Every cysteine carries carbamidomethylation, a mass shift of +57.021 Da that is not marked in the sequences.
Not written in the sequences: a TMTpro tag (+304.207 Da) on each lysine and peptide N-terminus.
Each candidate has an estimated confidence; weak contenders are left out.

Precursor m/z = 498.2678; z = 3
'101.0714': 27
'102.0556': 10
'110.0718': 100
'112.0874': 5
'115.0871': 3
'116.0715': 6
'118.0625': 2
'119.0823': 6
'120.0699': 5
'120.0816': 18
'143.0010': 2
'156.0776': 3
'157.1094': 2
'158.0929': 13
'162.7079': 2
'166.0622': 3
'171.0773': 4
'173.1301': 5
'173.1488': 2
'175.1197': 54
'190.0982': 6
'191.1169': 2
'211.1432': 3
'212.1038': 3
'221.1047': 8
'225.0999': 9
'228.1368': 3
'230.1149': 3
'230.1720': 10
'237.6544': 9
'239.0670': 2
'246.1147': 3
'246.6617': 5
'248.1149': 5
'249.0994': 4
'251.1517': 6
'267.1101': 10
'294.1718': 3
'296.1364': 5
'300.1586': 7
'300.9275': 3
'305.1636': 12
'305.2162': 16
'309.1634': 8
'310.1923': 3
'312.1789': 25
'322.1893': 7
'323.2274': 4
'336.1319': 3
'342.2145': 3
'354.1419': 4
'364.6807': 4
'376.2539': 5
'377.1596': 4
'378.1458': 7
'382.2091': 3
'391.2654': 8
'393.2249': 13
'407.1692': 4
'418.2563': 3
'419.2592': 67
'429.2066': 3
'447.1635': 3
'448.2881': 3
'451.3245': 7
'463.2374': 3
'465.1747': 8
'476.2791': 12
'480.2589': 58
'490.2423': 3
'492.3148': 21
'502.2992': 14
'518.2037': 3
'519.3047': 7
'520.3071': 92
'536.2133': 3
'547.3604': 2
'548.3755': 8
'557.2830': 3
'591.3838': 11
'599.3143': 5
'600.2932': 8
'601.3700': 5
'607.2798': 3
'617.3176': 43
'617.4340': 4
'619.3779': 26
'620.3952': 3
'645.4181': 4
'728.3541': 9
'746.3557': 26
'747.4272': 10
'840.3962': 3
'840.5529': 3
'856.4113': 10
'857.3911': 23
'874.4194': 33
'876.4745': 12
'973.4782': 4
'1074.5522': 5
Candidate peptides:
1. NTVQEHSAFR [firm, 99%]
Mods: only the fixed ones | Molecular formula: C58[13C]7H102N18[15N]2O20 | Monoisotopic mass: 1491.7755 Da | Precursor error: +4.1 ppm | Explained intensity: 76% | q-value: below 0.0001 | Protein: Glutamate receptor 3 (Gria3, Q9Z2W9) | Position in protein: 37-46 | Neutral mass: 1491.782 Da
Peak labels:
- 101.0714: immonium Q
- 102.0556: immonium E
- 110.0718: immonium H
- 112.0874: immonium R-NH3
- 120.0816: immonium F
- 157.1094: y1-H2O
- 158.0929: y1-NH3
- 175.1197: y1
- 225.0999: int HS
- 228.1368: int VQ
- 249.0994: int EH-H2O
- 267.1101: int EH
- 296.1364: int HSA
- 300.1586: y5-H2O 2+
- 305.1636: y2-NH3
- 305.2162: intact tag
- 309.1634: y5 2+
- 322.1893: y2
- 336.1319: int EHS-H2O
- 354.1419: int EHS
- 364.6807: y6-H2O 2+
- 391.2654: a1
- 393.2249: y3
- 419.2592: b1
- 429.2066: y7-NH3 2+
- 463.2374: y4-NH3
- 480.2589: y4
- 492.3148: a2
- 502.2992: b2-H2O
- 520.3071: b2
- 591.3838: a3
- 599.3143: y5-H2O
- 600.2932: y5-NH3
- 601.3700: b3-H2O
- 617.3176: y5
- 619.3779: b3
- 728.3541: y6-H2O
- 746.3557: y6
- 747.4272: b4
- 856.4113: y7-H2O
- 857.3911: y7-NH3
- 874.4194: y7
- 876.4745: b5
- 973.4782: y8
- 1074.5522: y9

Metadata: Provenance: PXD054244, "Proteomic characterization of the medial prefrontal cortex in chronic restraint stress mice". Source organism: Mus musculus. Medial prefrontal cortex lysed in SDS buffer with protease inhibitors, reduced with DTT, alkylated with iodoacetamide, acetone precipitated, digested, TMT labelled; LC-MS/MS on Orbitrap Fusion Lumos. Experimental condition: material: medial prefrontal cortex. Digested with trypsin. The mass spectrometer used for acquisition was Orbitrap Fusion Lumos.